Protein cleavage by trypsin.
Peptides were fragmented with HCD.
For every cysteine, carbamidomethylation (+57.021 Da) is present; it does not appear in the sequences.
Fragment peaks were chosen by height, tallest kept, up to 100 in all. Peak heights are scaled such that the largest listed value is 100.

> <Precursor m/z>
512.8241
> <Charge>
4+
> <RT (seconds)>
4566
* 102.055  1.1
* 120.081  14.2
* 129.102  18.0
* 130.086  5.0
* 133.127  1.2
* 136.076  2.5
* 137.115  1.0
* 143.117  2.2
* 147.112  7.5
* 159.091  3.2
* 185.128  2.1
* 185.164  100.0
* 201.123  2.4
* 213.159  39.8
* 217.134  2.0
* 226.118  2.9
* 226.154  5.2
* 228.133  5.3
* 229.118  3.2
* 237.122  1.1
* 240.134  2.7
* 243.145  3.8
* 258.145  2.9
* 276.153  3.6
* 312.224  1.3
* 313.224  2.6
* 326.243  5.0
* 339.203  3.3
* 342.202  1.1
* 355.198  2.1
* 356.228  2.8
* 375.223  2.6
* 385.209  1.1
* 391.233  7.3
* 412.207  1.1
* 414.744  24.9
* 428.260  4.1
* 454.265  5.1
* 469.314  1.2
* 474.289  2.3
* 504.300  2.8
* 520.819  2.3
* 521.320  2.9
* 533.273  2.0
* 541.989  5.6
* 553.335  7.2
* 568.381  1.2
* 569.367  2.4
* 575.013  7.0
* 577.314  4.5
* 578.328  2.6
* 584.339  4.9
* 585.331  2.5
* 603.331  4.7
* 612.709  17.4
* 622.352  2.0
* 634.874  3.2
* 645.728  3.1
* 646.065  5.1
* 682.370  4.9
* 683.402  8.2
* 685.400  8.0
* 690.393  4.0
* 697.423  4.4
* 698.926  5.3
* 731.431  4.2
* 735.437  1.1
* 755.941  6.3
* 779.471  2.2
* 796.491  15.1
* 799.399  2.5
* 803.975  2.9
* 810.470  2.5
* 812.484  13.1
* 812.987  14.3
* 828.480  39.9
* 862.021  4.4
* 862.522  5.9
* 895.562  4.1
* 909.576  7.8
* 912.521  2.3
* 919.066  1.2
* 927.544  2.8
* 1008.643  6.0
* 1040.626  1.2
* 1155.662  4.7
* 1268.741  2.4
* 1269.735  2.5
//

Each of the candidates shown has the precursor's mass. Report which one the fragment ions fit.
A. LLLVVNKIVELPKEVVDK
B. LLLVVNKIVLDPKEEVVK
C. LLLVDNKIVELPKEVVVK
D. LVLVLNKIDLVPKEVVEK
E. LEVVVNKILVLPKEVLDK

Option D.

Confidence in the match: confident, 99%
Fragment ions:
147.112 → y1
276.153 → y2
375.223 → y3
474.289 → y4
603.331 → y5
731.431 → y6
828.480 → y7
414.744 → y7^2+
927.544 → y8
1040.626 → y9
520.819 → y9^2+
1155.662 → y10
578.328 → y10^2+
1268.741 → y11
634.874 → y11^2+
698.926 → y12^2+
755.941 → y13^2+
504.300 → y13^3+
812.484 → y14^2+
541.989 → y14^3+
862.021 → y15^2+
575.013 → y15^3+
612.709 → y16^3+
645.728 → y17^3+
213.159 → b2
326.243 → b3
1008.643 → b9
129.102 → y1-H2O
130.086 → y1-NH3
258.145 → y2-H2O
585.331 → y5-H2O
810.470 → y7-H2O
803.975 → y14-NH3^2+
779.471 → b14-NH3^2+
185.164 → a2
201.123 → int(ID-CO)
226.154 → int(PK)
228.133 → int(LN)
229.118 → int(ID)
243.145 → int(NK)
342.202 → int(IDL)
355.198 → int(PKE)
356.228 → int(LNK)
454.265 → int(VPKE)
469.314 → int(LNKI)
553.335 → int(PKEVV)
682.370 → int(PKEVVE)
102.055 → imm(E)
521.320 → y9^2+ isotope
646.065 → y17^3+ isotope
812.987 → y14^2+ isotope
862.522 → y15^2+ isotope
1269.735 → y11 isotope